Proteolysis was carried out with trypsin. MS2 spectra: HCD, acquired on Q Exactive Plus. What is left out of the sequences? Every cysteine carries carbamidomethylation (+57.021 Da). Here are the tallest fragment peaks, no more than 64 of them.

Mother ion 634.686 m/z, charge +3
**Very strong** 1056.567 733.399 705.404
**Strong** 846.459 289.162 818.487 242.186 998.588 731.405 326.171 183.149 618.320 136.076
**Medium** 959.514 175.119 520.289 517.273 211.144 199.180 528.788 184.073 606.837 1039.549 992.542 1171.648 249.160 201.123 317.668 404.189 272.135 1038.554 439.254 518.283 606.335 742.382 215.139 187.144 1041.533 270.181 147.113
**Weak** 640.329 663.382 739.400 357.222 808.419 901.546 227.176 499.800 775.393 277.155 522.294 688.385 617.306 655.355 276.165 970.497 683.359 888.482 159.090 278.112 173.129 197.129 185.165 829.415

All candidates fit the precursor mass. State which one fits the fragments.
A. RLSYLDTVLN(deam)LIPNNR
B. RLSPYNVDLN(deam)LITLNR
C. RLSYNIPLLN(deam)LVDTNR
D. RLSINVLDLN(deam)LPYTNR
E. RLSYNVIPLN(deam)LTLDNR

E fits best.

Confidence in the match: 98%
Labelled peaks: 136.076 is immonium Y, 173.129 is internal LS-CO, 175.119 is y1, 183.149 is internal IP-CO, 187.144 is internal LT-CO, 197.129 is internal LT-H2O, 201.123 is internal LS, 211.144 is internal IP, 215.139 is internal LT, 272.135 is y2-NH3, 278.112 is internal YN, 289.162 is y2, 317.668 is b5²⁺, 326.171 is internal PLN(deam), 357.222 is b3, 404.189 is y3, 439.254 is internal IPLN(deam), 517.273 is y4, 520.289 is b4, 528.788 is y9²⁺, 617.306 is b5-NH3, 618.320 is y5, 705.404 is a6, 731.405 is y6, 733.399 is b6, 808.419 is y14-NH3²⁺, 959.514 is y8, 1038.554 is y9-H2O, 1039.549 is y9-NH3, 1056.567 is y9, 1171.648 is b10